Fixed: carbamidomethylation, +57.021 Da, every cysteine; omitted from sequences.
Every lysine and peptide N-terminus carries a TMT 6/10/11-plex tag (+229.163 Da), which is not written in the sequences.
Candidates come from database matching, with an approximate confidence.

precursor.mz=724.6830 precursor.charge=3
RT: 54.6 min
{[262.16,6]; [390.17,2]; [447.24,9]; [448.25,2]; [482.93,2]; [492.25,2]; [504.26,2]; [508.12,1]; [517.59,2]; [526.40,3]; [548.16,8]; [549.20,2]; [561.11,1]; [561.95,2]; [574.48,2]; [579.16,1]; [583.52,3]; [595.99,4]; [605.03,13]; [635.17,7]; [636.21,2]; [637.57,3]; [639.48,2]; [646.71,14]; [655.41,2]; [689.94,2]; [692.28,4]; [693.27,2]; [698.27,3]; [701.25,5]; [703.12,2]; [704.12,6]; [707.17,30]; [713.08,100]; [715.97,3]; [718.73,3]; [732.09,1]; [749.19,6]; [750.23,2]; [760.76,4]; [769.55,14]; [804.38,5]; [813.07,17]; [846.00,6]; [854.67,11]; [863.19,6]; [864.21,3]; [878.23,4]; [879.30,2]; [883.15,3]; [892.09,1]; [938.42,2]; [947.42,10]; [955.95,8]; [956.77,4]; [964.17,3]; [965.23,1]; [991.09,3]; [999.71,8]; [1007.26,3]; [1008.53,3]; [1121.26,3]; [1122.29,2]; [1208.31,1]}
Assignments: 813.07 b(13)²⁺, 769.55 b(12)²⁺, 646.71 b(10)-H2O²⁺ or b(10)-NH3²⁺, 605.03 b(9)²⁺, 447.24 y(4), 548.16 y(5), 955.95 b(16)²⁺, 635.17 y(6), 262.16 y(2), 692.28 b(4), 878.23 b(6), 1007.26 b(7), 526.40 y(10)²⁺, 636.21 y(6) isotope, 879.30 b(6) isotope, 549.20 y(5) isotope, 448.25 y(4) isotope, 693.27 b(4) isotope
Hits:
#1 VYSLGEENSTNNSTGQSR	0.99
Mods: only the fixed ones
Formula: C85[13C]4H143N26[15N]O36
Calculated mass: 2171.0294 Da
Precursor mass error: -1.0 ppm
Intensity explained: 30%
Cleavages seen: 9 of 17

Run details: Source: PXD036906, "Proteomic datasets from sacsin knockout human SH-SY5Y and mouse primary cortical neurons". Taxon: Mus musculus. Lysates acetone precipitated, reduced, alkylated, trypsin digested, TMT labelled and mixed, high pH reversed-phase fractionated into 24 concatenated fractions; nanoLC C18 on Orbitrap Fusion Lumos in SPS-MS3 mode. The sample was digested using trypsin. MS2 fragmentation method: CID. Expect fragment mass errors of up to 0.5 m/z.